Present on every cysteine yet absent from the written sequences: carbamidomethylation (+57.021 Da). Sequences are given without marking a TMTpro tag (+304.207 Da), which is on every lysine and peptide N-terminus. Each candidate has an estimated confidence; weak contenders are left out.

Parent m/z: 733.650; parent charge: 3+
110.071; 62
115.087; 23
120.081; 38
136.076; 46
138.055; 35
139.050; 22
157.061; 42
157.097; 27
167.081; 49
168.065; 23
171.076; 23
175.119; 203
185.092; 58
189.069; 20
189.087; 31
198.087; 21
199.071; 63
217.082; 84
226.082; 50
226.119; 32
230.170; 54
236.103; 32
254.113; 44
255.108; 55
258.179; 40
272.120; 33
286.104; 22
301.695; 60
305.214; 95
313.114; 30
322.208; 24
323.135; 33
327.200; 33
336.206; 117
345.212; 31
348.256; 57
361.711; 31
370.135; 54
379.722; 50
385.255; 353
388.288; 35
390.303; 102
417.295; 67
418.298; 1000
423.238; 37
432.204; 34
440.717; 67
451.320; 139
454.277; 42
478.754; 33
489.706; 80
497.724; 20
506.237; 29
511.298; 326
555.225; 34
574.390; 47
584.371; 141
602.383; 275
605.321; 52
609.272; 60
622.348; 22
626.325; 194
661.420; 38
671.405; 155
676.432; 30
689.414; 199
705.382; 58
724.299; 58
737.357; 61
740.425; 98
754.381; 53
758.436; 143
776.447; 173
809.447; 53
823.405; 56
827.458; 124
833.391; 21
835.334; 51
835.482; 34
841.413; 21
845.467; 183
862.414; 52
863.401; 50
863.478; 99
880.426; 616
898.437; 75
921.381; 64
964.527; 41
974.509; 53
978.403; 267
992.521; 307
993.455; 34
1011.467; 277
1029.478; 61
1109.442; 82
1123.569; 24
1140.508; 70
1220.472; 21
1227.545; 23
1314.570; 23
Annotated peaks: y1 at 175.119, y3 at 385.255, y5 at 609.272, y6 at 724.299, b1 at 418.298, b3 at 602.383, b4 at 689.414, b5 at 776.447, b6 at 863.478, b7 at 992.521, b8 at 1123.569, y4-H3PO4 at 454.277, y5-H3PO4 at 511.298, y6-H3PO4 at 626.325, y7-H3PO4 at 754.381, y7-NH3 at 835.334, y8-H3PO4 at 921.381, y9-H3PO4 at 978.403, y9-H3PO4^2 at 489.706, y10-H3PO4 at 1109.442, y10-H3PO4^2 at 555.225, b3-H2O at 584.371, b4-H2O at 671.405, b5-H2O at 758.436, b6-H2O at 845.467, b7-H2O at 974.509, a1 at 390.303, a3 at 574.390, a4 at 661.420, a6 at 835.482, a7 at 964.527, int(PS-CO) at 157.097, int(PS-H2O) at 167.081, int(PS) at 185.092, int(MG) at 189.069, int(SE-CO) at 189.087, int(SE-H2O) at 199.071, int(SE) at 217.082, whole tag at 305.214
Best match: LPSSSSEMGS(+79.97)QDGS(+79.97)PLR
Confidence: 99%
Chemical formula: C77[13C]7H142N22[15N]2O38P2S | Monoisotopic mass: 2197.9288 Da | Bond coverage: 11 of 16 | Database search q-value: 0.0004 | Protein match: Glutathione hydrolase 7 (Ggt7, Q99MZ4) | Position in protein: 70-86 | Organism: Rattus norvegicus | Observed mass: 2197.928 Da | Stretches of unproven order: P2-S3, G9-Q11, G13-S14, P15-L16

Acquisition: The sample derives from Rattus norvegicus. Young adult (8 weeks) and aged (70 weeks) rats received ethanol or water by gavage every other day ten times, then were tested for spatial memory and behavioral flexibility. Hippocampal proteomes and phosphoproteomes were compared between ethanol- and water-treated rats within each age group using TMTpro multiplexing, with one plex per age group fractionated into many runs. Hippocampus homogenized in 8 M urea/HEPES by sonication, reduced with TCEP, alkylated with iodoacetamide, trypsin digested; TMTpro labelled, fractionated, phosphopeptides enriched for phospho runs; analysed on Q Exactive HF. Conditions of this sample: material: hippocampus; time: aged (70 weeks old at start); extract: phosphopeptide enrichment; tmt mix: ethanol gavage and water gavage rats; fraction: 4. Cleavage enzyme: trypsin. The instrument was Q Exactive HF.